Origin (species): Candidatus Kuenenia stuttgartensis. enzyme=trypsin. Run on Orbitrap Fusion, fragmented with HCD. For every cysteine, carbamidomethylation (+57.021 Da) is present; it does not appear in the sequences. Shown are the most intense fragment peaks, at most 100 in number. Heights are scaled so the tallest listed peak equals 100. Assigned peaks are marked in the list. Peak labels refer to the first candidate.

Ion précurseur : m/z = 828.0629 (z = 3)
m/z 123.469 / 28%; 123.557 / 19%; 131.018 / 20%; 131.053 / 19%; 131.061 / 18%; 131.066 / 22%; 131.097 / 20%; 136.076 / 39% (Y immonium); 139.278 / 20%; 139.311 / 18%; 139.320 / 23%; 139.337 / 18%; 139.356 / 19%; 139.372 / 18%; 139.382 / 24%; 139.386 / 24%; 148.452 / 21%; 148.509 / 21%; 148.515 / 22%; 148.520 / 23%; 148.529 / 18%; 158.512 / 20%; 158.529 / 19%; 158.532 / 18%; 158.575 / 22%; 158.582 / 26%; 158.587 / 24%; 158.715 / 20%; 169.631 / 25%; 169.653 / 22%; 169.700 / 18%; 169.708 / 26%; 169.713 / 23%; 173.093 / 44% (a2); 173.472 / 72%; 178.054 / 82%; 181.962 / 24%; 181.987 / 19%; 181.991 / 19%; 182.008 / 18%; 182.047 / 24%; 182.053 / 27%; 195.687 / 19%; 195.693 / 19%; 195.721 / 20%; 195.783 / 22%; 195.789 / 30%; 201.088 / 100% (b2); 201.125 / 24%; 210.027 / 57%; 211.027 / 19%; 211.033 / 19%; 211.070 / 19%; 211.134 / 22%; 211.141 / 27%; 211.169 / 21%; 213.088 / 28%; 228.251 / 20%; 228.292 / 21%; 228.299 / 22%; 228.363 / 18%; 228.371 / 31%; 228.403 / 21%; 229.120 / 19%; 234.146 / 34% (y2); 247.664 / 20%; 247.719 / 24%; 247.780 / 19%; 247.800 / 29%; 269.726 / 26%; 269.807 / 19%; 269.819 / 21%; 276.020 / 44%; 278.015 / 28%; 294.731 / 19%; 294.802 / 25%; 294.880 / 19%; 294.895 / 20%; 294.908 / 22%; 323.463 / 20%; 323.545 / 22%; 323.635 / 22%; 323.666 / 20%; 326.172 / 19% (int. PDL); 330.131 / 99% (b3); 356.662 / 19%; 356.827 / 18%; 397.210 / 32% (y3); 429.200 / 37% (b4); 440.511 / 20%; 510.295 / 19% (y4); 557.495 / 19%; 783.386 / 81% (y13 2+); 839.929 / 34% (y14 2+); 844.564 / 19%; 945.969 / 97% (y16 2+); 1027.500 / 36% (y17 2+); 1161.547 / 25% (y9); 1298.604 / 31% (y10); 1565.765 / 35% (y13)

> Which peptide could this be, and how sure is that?
AEEVYPDLPGLHYNMGWLYSK
Estimated probability: 99%

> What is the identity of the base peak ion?
mz=201.088; ion=b2; description=the first 2 residues (AE), charge 1+